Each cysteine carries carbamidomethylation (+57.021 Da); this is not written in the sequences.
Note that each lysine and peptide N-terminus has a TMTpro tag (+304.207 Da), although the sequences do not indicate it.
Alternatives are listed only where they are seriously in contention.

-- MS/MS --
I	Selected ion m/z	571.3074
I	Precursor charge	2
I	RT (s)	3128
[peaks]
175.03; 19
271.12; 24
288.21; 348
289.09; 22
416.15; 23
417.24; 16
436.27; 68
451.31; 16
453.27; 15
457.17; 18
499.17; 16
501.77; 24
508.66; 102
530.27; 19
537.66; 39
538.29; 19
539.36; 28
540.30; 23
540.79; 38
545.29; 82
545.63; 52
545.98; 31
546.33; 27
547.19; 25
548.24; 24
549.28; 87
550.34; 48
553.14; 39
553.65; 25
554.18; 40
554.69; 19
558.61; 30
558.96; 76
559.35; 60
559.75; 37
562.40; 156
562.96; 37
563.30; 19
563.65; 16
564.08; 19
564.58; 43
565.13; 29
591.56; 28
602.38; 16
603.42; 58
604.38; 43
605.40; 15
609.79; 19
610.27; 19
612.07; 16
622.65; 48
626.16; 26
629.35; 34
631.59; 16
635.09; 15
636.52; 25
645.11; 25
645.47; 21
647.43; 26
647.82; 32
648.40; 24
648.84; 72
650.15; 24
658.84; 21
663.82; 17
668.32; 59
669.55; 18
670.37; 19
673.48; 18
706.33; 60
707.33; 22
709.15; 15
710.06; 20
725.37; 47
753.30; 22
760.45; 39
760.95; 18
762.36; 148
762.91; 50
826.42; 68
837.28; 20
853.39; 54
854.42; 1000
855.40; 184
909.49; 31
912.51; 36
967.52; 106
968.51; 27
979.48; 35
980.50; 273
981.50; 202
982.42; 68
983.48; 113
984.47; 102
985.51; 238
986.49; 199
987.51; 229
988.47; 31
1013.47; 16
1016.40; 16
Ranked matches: {"MMTGELR": "80%", "something unlisted": "20%"}
Neutral mass: 1140.600 Da
Peak annotations:
  288.21 y2
  706.33 y6
  436.27 b1
  668.32 b3
  725.37 b4
  854.42 b5
  967.52 b6
  549.28 b2-H2O
  539.36 a2
  826.42 a5
  562.40 parent-H2O++
  855.40 b5 isotope
  968.51 b6 isotope

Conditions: The sample comes from Macaca mulatta. Seminal fluid proteins digested on S-Trap micro with trypsin, labelled with TMTpro 18-plex in two plexes with pooled references; 2D reversed-phase fractionation (20 fractions), 140-min LC, Orbitrap Fusion SPS-MS3. Experimental condition: run type: fraction series; material: seminal fluid; mixed conditions: pre-THC, moderate THC, heavy THC and post-discontinuation samples plus pooled reference. Proteins were proteolysed with trypsin. Spectra were acquired on Orbitrap Fusion. Fragment tolerance: 0.5 m/z.